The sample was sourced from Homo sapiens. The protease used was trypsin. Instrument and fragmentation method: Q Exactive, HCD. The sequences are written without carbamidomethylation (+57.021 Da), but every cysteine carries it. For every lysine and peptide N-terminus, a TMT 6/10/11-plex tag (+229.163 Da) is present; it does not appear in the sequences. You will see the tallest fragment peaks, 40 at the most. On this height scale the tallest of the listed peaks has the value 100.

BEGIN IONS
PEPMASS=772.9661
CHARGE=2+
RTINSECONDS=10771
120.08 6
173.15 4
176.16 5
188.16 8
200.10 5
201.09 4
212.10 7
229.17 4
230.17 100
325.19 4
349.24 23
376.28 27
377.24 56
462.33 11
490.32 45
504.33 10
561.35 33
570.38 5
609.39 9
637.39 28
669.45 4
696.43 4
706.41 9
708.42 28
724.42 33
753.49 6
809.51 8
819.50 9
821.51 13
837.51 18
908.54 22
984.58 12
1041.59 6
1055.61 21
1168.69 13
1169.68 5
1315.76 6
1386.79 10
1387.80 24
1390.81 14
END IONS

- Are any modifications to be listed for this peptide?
  No modification to report.

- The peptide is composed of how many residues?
  Peptide length = 9 residues.

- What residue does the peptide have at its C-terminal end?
  Lysine (K).

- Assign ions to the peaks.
  cleaved tag	230.17
b1	377.24
b2	490.32
b4	724.42
y3	561.35
b3	637.39
y4	708.42
y1	376.28
a1	349.24
y6	908.54
y7	1055.61
b5	837.51
y8	1168.69
y5	821.51
b6	984.58
a2	462.33
y2	504.33
a3	609.39
b5-H2O	819.50
b4-H2O	706.41
a5	809.51
b7	1041.59
Imm-F	120.08
a4	696.43

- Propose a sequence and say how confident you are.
  FLFSLFGQK
Confidence in the match: confident